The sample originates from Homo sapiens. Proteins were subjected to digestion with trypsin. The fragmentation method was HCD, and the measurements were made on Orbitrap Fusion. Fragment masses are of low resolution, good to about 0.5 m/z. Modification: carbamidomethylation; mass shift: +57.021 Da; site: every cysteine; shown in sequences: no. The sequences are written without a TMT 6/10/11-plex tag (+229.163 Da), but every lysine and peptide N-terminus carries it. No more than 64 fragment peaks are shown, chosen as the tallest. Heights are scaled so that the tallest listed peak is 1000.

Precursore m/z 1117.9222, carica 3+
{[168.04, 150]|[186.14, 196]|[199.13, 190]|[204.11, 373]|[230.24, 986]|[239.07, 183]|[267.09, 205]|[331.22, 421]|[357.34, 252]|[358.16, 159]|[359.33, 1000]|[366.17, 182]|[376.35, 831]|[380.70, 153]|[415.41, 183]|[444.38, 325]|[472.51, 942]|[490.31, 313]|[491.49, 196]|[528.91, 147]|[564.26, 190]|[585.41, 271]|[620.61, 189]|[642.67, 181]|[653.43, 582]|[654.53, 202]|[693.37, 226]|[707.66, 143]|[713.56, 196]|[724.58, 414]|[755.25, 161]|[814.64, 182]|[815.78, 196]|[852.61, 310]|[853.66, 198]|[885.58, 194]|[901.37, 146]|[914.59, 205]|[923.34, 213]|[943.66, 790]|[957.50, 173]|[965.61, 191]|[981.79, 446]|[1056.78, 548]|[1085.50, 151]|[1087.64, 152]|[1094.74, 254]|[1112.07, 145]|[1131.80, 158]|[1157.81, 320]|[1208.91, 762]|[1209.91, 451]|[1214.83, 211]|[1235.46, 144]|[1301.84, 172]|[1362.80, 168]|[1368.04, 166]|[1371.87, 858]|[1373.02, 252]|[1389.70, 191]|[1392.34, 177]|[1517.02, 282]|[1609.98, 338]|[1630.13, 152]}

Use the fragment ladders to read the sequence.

The neutral mass calculated from the precursor m/z 1117.9222 and charge 3+ is 3350.745 Da.

Stepping through the y ions from the C-terminus, beginning from water plus a proton (19.018):
y1 376.35: +357.33 = K(+229.16)
y2 490.31: +113.96 = N
y3 653.43: +163.12 = Y
y4 724.58: +71.15 = A
y5 852.61: +128.03 = Q
y6 981.79: +129.18 = E
y7 1094.74: +112.95 = L/I
y8 1208.91: +114.17 = N
y9 1371.87: +162.96 = Y
y11 1609.98: +238.11 = a gap that may be H + T (this step gives no order)
From the last y ion to the intact peptide (MH+): 1741.77 = a gap (residues unknown)

b ladder, starting at 1.007 for a proton, read from the N-terminus:
b1 359.33: +358.32 = E with the terminal +229.16
b? 713.56: +354.23 = a gap (residues unknown)
b? 814.64: +101.08 = T
b? 943.66: +129.02 = E
b? 1056.78: +113.12 = L/I
b? 1157.81: +101.03 = T
b? 1214.83: +57.02 = G
b? 1301.84: +87.01 = S
b? 1517.02: +215.18 = a gap that may be N + T, or Q + S (this step gives no order)
b? 1630.13: +113.11 = L/I

b 1630.13 plus y 1609.98 differs from the neutral mass plus two protons by 112.65 = L/I

Result: E(354.23 Da)TELTGS(215.18 Da)LL(238.11 Da)YNLEQAYNK, incomplete where a mass is shown. L = Leu or Ile.

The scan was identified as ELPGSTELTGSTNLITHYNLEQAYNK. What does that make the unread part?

354.23 Da is LPGS, whose residues add up to 354.190.
215.18 Da is TN, whose residues add up to 215.091.
238.11 Da is TH, whose residues add up to 238.107.
The peptide's calculated mass is 3350.740 Da.

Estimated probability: 99%
Assignments: a(1) at 331.22; b(5)^2 at 357.34; b(1) at 359.33; y(1) at 376.35; a(2) at 444.38; b(2) or y(2)-H2O at 472.51; y(2) at 490.31; b(8)^2 at 528.91; y(3) at 653.43; y(3) iso1 at 654.53; b(5) at 713.56; y(4) at 724.58; y(10)^2 at 755.25; b(6) at 814.64; b(14)^2 at 815.78; y(5) at 852.61; y(5) iso1 at 853.66; b(7) at 943.66; y(6) at 981.79; b(8) at 1056.78; y(7) at 1094.74; p-H2O^3 at 1112.07; b(9) at 1157.81; y(8) at 1208.91; y(8) iso1 at 1209.91; b(10) at 1214.83; b(11) at 1301.84; y(9) at 1371.87; y(9) iso1 at 1373.02; y(23)^2 at 1392.34; b(13) at 1517.02; y(11) at 1609.98; b(14) at 1630.13